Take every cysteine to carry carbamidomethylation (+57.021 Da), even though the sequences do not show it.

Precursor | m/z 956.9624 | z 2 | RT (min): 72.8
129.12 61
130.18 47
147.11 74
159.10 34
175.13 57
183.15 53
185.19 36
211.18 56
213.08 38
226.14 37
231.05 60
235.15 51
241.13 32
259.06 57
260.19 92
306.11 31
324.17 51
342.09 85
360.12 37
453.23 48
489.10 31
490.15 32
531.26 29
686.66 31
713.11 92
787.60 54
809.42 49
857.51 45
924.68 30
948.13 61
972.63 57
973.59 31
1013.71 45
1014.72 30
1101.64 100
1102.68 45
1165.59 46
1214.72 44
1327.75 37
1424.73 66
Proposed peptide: EETEPLLEYYRDDLK
Assignment confidence: firm
Formula: C85H129N19O31
Calculated mass: 1911.9102 Da
Backbone bonds with an ion: 11 of 14
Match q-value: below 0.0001
Species: Mycolicibacterium smegmatis
Residues the ladder does not order: Y10-R11
Ions assigned: {"y1-H2O": 129.12, "y1": 147.11, "a2": 231.05, "b2-H2O": 241.13, "b2": 259.06, "y2": 260.19, "b3-H2O": 342.09, "b3": 360.12, "b4": 489.10, "y4": 490.15, "y11(2+)": 713.11, "y6": 809.42, "precursor-H2O(2+)": 948.13, "y7": 972.63, "y7 isotope": 973.59, "y8": 1101.64, "y8 isotope": 1102.68, "y9": 1214.72, "y10": 1327.75, "y11": 1424.73}

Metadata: The sample material stems from Mycolicibacterium smegmatis. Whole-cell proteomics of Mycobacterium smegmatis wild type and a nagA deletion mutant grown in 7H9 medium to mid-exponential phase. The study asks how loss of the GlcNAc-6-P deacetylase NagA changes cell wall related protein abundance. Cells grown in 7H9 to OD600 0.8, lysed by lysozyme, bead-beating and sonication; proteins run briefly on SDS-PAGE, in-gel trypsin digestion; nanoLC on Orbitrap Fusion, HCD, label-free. Sample details: material: whole cells; medium: Middlebrook 7H9; time: mid-exponential phase (OD600 0.8); genotype: wild type. Protease: trypsin. MS used: Orbitrap Fusion. Expect fragment mass errors of up to 0.5 m/z.